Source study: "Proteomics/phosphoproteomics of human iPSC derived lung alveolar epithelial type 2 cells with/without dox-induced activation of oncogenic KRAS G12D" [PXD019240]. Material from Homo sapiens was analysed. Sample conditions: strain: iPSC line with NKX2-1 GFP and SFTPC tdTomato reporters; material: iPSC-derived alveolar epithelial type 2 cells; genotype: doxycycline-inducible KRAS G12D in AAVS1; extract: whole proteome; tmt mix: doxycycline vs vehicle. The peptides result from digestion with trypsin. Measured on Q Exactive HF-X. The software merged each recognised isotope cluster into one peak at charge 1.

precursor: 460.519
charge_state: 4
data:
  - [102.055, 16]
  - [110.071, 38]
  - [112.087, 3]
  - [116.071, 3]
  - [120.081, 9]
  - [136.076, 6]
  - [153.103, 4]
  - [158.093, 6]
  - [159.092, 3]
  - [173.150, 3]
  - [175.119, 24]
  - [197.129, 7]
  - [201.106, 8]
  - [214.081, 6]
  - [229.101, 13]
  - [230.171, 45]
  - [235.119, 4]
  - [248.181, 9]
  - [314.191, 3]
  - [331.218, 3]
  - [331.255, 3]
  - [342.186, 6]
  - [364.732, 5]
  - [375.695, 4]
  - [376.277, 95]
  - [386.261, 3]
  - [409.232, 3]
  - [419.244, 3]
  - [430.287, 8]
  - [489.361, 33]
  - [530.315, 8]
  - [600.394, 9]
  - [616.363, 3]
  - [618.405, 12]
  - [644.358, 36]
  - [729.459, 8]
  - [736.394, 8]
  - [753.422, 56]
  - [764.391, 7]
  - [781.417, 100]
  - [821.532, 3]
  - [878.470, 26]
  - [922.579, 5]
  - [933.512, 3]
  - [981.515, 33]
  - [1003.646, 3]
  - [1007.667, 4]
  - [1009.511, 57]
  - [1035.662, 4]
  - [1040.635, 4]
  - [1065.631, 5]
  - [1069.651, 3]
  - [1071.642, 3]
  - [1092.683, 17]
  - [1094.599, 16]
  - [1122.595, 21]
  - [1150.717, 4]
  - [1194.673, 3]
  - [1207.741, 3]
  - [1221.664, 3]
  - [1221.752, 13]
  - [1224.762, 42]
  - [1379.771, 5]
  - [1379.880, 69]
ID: (tmt)-TAQNHPMLVELK(tmt) (0.99)
Modified residues: a TMT 6/10/11-plex tag on the N-terminus and a TMT 6/10/11-plex tag on K12; Chemical formula: C76[13C]8H141N19[15N]2O22S; Share of listed intensity explained: 67%; Cleavages seen: 10 of 11; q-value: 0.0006; Species: Homo sapiens; Order not shown by the fragments: A2-Q3
Fragment assignments:
102.055,Imm-E
110.071,Imm-H
201.106,int(PM-CO)
229.101,int(PM)
230.171,cleaved tag
235.119,int(HP)
331.218,b1
342.186,int(PML)
376.277,y1
489.361,y2
530.315,b3
600.394,y3-H2O
616.363,a4
618.405,y3
644.358,b4
753.422,a5
764.391,b5-NH3
781.417,b5
878.470,b6
981.515,a7
1009.511,b7
1040.635,y7-H2O
1094.599,a8
1122.595,b8
1221.664,b9